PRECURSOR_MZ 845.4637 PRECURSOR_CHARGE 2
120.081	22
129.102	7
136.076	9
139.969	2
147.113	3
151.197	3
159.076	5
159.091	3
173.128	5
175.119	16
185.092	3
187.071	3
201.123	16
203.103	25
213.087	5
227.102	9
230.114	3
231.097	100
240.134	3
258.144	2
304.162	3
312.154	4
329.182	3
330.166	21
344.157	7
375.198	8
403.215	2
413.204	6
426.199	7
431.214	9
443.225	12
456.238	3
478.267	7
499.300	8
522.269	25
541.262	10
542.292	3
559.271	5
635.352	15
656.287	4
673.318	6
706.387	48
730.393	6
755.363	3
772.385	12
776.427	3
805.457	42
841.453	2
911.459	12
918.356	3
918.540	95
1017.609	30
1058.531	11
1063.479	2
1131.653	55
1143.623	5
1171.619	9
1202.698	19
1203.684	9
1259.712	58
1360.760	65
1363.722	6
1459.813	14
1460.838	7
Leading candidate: TEVTGANVLVAIFAER [almost certain, 99%]
PTMs: none | Error: +1.8 ppm | Explained intensity: 81% | Organism: Paracoccus denitrificans | Neutral mass: 1688.913 Da | Stretches of unproven order: T1-E2
Peak identities: 120.081: Imm-F | 159.076: internal TG | 173.128: internal VT-CO | 175.119: y1 | 201.123: internal VT | 203.103: a2 | 213.087: b2-H2O | 230.114: internal TGA | 231.097: b2 | 240.134: internal VTG-H2O | 258.144: internal VTG | 304.162: y2 | 312.154: b3-H2O | 329.182: internal VTGA | 330.166: b3 | 344.157: internal TGAN | 375.198: y3 | 413.204: b4-H2O | 431.214: b4 | 522.269: y4 | 541.262: b6-H2O | 559.271: b6 | 635.352: y5 | 656.287: b7-NH3 | 673.318: b7 | 706.387: y6 | 755.363: b8-NH3 | 772.385: b8 | 805.457: y7 | 918.540: y8 | 1017.609: y9 | 1131.653: y10 | 1202.698: y11 | 1259.712: y12 | 1360.760: y13

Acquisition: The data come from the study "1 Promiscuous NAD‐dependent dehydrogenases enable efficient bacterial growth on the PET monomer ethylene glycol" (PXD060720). The sample material stems from Paracoccus denitrificans SD1. Sample conditions: material: cells. Protein digestion was performed with trypsin. MS/MS on Orbitrap Exploris 480, fragmentation by HCD.